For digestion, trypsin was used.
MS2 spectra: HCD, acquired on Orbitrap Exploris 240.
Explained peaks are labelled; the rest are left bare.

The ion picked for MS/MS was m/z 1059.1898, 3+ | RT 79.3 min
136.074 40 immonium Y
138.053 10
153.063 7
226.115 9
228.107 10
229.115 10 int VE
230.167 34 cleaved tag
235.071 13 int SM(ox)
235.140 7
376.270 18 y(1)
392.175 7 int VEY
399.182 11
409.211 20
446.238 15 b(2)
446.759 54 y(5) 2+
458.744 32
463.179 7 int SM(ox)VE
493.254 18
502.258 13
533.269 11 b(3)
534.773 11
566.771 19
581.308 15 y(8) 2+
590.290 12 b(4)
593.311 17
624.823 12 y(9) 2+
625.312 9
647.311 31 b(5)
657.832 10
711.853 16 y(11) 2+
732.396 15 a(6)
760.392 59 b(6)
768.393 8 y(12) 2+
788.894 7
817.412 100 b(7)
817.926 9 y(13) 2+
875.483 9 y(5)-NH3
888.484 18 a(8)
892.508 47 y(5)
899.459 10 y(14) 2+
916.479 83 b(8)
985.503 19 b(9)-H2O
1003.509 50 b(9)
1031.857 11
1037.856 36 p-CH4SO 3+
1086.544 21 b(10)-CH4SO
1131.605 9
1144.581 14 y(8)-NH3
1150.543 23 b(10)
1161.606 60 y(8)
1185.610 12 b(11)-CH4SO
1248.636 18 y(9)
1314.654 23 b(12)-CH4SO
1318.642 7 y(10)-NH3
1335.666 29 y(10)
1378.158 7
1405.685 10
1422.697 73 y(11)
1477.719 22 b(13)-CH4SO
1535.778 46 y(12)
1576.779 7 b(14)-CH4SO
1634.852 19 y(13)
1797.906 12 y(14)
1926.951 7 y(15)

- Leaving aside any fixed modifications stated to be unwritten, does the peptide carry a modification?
  Yes, this peptide has a TMT 6/10/11-plex tag on the N-terminus, oxidation on M10, carbamidomethylation on C23 and a TMT 6/10/11-plex tag on K26.

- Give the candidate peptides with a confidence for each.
  (tmt)-SESGGLGVSM(ox)VEYVLSSSPGDSC(cam)LRK(tmt)
Estimated probability: 99%
Other contenders: none in contention

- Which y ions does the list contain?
  y1, y5, y8, y9, y10, y11, y12, y13, y14 and y15.

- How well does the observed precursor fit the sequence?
  The calculated m/z is 1059.2054, so the error is -14.7 ppm.

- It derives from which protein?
  Pumilio homolog 1 (Pum1, Q80U78), residues 212 to 237.

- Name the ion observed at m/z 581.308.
  The signal at m/z 581.308 is annotated y(8) 2+: the last 8 residues (PGDSCLRK), charge 2+.